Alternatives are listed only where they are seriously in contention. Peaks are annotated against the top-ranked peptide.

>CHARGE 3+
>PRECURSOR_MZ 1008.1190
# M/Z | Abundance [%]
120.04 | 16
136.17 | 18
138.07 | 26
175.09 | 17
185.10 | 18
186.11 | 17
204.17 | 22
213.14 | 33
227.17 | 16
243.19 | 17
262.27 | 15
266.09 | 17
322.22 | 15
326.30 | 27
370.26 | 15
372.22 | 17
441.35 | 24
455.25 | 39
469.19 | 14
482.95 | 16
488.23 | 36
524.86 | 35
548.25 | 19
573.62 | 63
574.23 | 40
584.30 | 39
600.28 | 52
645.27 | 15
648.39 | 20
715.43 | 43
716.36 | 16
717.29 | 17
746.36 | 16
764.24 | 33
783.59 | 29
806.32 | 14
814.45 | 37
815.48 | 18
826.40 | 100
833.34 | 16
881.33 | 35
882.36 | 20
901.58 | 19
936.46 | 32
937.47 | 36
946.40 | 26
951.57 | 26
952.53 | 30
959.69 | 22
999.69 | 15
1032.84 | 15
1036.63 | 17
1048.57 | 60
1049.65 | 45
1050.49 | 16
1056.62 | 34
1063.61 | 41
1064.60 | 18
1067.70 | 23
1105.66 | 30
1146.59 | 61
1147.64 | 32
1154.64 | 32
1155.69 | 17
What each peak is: 175.09 -> y1 +R, 262.27 -> y2 +S, 488.23 -> y4 +PE, 881.33 -> y7 +PES[Phospho], 441.35 -> y7^2, 952.53 -> y8 +A, 1146.59 -> y10 +PP, 1056.62 -> y18^2, 1154.64 -> y20^2 +VP, 213.14 -> b2 +DP, 326.30 -> b3 +L, 455.25 -> b4 +E, 584.30 -> b5 +E, 715.43 -> b6 +M, 814.45 -> b7 +V, 746.36 -> b13^2, 951.57 -> y9-H3PO4, 1048.57 -> y10-H3PO4, 185.10 -> a2, 937.47 -> y24^3 or y25-H3PO4^3, 716.36 -> b6 iso1, 815.48 -> b7 iso1, 882.36 -> y7 iso1, 1147.64 -> y10 iso1
Potential peptides: {"DPLEEMVPLSHLEEEQPPAPES[Phospho]PESR": "99%"}
Modifications: phosphorylation on S22 | Monoisotopic mass: 3021.3315 Da | Precursor mass error: +1.2 ppm | Matched intensity: 42% | Organism: Homo sapiens | Measured neutral mass: 3021.335 Da | Order not fixed by the main ion series: D1-P2, L9-E13, E14-Q16, P20-S22, P23-E24

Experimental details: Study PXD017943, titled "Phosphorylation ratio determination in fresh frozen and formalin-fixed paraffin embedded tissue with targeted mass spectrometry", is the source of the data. Sample organism: Homo sapiens. Sample conditions: material: formalin-fixed paraffin-embedded brain tissue; clinical group: glioblastoma multiforme. Instrument: Orbitrap Fusion Lumos. Low-resolution MS/MS; allow 0.5 m/z on fragment masses.